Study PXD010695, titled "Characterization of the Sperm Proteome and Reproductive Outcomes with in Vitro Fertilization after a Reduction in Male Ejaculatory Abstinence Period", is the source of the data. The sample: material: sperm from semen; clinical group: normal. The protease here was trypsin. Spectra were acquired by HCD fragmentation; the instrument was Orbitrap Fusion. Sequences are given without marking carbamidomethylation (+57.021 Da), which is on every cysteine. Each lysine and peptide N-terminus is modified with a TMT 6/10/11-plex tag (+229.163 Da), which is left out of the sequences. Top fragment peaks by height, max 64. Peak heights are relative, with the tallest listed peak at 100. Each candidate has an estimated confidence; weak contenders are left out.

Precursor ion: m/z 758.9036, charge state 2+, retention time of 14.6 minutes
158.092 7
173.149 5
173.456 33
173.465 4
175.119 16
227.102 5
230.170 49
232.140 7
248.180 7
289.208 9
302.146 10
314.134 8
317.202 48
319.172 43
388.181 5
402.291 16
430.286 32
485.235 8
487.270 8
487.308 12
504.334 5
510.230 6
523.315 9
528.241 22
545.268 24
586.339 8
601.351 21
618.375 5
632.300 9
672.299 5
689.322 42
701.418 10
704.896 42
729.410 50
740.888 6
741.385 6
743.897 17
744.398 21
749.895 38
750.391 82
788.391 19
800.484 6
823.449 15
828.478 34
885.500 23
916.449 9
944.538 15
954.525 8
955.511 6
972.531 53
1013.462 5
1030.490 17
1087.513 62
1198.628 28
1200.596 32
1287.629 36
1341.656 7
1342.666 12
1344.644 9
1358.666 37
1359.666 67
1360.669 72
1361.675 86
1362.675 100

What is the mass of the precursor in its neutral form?
The neutral mass is 1515.793 Da, from (m/z − 1.00728) × 2.

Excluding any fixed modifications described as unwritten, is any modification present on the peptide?
No, nothing to report.

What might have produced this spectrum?
SIGNQVGSPESGR
Certainty: 0.99

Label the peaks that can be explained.
158.092 -> y1-NH3, 175.119 -> y1, 227.102 -> int PE, 230.170 -> cleaved tag, 232.140 -> y2, 289.208 -> a1, 302.146 -> y3-NH3, 314.134 -> int SPE, 317.202 -> b1, 319.172 -> y3, 402.291 -> a2, 430.286 -> b2, 487.308 -> b3, 528.241 -> y5-NH3, 545.268 -> y5, 601.351 -> b4, 632.300 -> y6, 672.299 -> y7-NH3, 689.322 -> y7, 701.418 -> a5, 729.410 -> b5, 749.895 -> p-H2O++, 750.391 -> p-NH3++, 788.391 -> y8, 800.484 -> a6, 828.478 -> b6, 885.500 -> b7, 916.449 -> y9, 944.538 -> a8, 954.525 -> b8-H2O, 955.511 -> b8-NH3, 972.531 -> b8, 1013.462 -> y10-NH3, 1030.490 -> y10, 1087.513 -> y11, 1198.628 -> b10, 1200.596 -> y12